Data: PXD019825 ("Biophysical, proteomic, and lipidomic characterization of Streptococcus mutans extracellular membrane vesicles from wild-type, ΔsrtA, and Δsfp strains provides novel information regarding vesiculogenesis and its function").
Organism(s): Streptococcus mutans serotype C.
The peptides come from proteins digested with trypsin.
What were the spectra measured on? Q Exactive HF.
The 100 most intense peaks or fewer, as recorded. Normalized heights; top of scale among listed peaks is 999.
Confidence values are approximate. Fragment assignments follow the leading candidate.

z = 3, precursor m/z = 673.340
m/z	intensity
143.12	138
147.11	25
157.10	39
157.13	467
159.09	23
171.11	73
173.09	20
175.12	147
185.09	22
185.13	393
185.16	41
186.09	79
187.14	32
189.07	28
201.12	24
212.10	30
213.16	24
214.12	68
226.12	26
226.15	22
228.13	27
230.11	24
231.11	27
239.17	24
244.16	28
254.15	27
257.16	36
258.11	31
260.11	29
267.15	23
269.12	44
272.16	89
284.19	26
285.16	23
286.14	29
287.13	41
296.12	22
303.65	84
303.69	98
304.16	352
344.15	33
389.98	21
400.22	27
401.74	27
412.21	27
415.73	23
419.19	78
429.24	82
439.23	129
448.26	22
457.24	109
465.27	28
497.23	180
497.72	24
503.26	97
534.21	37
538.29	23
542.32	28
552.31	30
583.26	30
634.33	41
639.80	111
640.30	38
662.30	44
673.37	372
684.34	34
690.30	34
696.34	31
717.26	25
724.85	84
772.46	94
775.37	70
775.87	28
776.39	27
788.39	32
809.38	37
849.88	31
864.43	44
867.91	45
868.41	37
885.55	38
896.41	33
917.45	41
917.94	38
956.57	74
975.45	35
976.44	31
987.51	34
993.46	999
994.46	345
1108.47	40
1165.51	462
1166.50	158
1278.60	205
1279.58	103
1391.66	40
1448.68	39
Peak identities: 143.12 int. GL-CO | 157.10 int. VG | 157.13 a_2 | 171.11 int. GL | 173.09 int. AT | 175.12 y_1 | 185.09 int. PS | 185.13 b_2 | 185.16 int. LV-CO | 186.09 int. GGA | 212.10 int. GAT-H2O | 213.16 int. LV | 214.12 int. VGG | 230.11 int. GAT | 254.15 int. TGL-H2O | 272.16 int. TGL | 284.19 b_3 | 285.16 int. VGGA | 286.14 int. IGD | 287.13 y_2-NH3 | 304.16 y_2 | 419.19 y_3 | 497.23 y_8++ | 534.21 y_4 | 552.31 b_7-H2O | 583.26 y_10++ | 639.80 y_11++ | 640.30 y_11++ isotope | 662.30 y_5 | 690.30 int. PSFKDD | 696.34 y_12++ | 724.85 y_13++ | 775.37 y_14++ | 775.87 y_14++ isotope | 809.38 y_6 | 867.91 y_17++ | 868.41 y_17++ isotope | 896.41 y_7 | 917.45 y_18++ | 917.94 y_18++ isotope | 975.45 y_8-H2O | 993.46 y_8 | 994.46 y_8 isotope | 1108.47 y_9 | 1165.51 y_10 | 1278.60 y_11 | 1391.66 y_12 | 1448.68 y_13
Peptide: ALVGGATGLIGDPSFKDDER [near certain]
Intensity explained: 68%; From protein: Tyrosine--tRNA ligase (tyrS, Q8DS44); Position in protein: 67-86; Observed mass: 2016.998 Da; Termini: one end was not made by the enzyme; Order taken from the database: A1-L2, G4-A6